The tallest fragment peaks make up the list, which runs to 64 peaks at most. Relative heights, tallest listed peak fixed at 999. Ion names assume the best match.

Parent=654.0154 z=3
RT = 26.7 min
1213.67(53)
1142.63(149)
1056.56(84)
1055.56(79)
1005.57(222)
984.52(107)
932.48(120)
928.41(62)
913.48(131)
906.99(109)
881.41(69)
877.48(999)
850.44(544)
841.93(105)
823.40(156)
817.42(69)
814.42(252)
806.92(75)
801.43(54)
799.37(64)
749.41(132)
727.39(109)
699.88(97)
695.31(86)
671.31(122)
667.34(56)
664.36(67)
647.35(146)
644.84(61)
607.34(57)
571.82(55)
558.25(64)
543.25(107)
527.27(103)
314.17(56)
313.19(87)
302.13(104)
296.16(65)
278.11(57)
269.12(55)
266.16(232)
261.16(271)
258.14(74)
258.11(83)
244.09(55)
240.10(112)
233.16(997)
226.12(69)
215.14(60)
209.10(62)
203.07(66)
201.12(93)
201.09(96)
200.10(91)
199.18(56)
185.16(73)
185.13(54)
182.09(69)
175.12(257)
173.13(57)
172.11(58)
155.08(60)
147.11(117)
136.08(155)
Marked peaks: y7 (877.48), a2 (233.16), y15^2+ (850.44), b2 (261.16), y1 (175.12), internal HK (266.16), y8 (1005.57), imm Y (136.08), y9 (1142.63), b12^2+ (647.35), y13^2+ (749.41), y16^2+ (906.99), y15-NH3^2+ (841.93), internal SDV (302.13), y12^2+ (699.88), internal LS (201.12), y14^2+ (806.92), y11^2+ (664.36), internal SD (203.07), internal AH (209.10), internal LS-CO (173.13), y10^2+ (607.34), y5 (667.34), y9^2+ (571.82), y10 (1213.67)
Leading candidate: FLSDVANAHKPLSLYER
Estimated probability: 0.99
Alternative assignments: n/a
Precursor mass error: +1.5 ppm; Matched intensity: 61%; Protein: Plasmid partition protein (VSAL_II1104, B6EPZ2); Residues: 142-158; Species: Aliivibrio salmonicida; Residues whose order the peaks leave open: P11-L12, S13-E16
Further peaks fit a co-eluting peptide: ERQEQQEQDAAELAAVSSITHNR/4 at m/z 653.32, with y4 (527.27), b4 (543.25), b5 (671.31), y6 (727.39), b6 (799.37), y7 (814.42), y8 (913.48), b7 (928.41), y9 (984.52), y10 (1055.56)

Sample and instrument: The sample under study is from Aliivibrio salmonicida LFI1238. The sample: strain: LFI1238; medium: minimal medium with 1% beta-chitin as sole carbon source; time: mid-exponential phase. Protease: trypsin. Spectra were recorded on Q Exactive using HCD fragmentation.